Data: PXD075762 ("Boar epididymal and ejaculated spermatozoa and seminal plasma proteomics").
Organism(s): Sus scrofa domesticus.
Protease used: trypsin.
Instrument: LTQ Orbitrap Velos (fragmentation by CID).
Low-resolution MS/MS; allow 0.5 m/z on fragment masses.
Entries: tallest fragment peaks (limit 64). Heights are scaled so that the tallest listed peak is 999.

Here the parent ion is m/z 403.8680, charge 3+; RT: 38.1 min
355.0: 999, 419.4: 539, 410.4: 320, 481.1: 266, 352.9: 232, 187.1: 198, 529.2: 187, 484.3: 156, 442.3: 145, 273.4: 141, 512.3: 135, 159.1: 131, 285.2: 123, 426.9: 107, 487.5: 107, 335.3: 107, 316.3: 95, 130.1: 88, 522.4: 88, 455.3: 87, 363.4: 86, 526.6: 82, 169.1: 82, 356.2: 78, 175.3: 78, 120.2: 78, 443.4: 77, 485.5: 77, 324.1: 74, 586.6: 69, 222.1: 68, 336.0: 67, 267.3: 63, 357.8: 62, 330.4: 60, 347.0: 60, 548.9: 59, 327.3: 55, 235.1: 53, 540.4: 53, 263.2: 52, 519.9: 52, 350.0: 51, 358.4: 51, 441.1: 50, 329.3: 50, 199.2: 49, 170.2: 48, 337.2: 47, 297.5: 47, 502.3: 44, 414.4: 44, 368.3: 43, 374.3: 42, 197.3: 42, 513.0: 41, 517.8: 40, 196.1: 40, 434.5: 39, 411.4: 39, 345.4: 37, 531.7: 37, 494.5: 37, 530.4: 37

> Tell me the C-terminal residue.
R = arginine.

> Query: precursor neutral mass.
1208.582 Da, from (m/z − 1.00728) × 3.

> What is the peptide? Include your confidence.
EGWEYLKER (0.95)

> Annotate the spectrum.
159.1: W immonium
169.1: b2-H2O
175.3: y1
187.1: b2
273.4: y4++
355.0: y5++
410.4: y6-H2O++
419.4: y6++
502.3: b4
512.3: y7++

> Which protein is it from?
MICOS complex subunit MIC13 (MICOS13, A1XQR7), residues 108 to 116 (other genes whose proteins hold it: 1).

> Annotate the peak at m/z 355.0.
The peak at m/z 355.0 is y5++: the last 5 residues (YLKER), charge 2+.